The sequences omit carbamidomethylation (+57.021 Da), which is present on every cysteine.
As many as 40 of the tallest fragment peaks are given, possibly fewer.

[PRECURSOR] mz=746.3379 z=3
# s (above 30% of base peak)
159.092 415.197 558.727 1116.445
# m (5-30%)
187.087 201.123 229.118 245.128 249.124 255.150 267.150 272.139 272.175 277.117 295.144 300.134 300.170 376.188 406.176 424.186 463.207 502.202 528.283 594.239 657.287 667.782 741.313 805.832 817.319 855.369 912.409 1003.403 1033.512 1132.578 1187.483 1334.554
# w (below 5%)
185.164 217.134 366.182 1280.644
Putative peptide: DLWLVEFFAP(+15.99)WCGHCQR (0.85); none of these (0.15)
Elemental formula: C103H141N27O26S2 | Theoretical neutral mass: 2235.9983 Da | Intensity explained: 91% | Source protein: protein disulfide-isomerase (NEMVEDRAFT_v1g117546, A7SGL1)
Assigned peaks:
y8+	1116.445
immonium W	159.092
y8++	558.727
b3+	415.197
a2+	201.123
y6+	817.319
b2+	229.118
y9+	1187.483
int. LW-CO	272.175
y9++	594.239
b4+	528.283
y5+	657.287
int. EF	277.117
int. EFF	424.186
int. LW	300.170
int. P(+15.99)W-CO	272.139
y13++	855.369
y10+	1334.554
int. FF	295.144
int. VEF	376.188
y11++	741.313
int. EFF-H2O	406.176
y7++	502.202
int. P(+15.99)W	300.134
y3+	463.207
y7+	1003.403
y12++	805.832
int. EF-CO	249.124
int. FF-CO	267.150
y10++	667.782
int. FFA	366.182

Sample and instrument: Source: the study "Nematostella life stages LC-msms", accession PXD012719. Source species: Nematostella vectensis. Proteins were proteolysed with trypsin. Tandem mass spectra were obtained on Q Exactive by means of HCD fragmentation.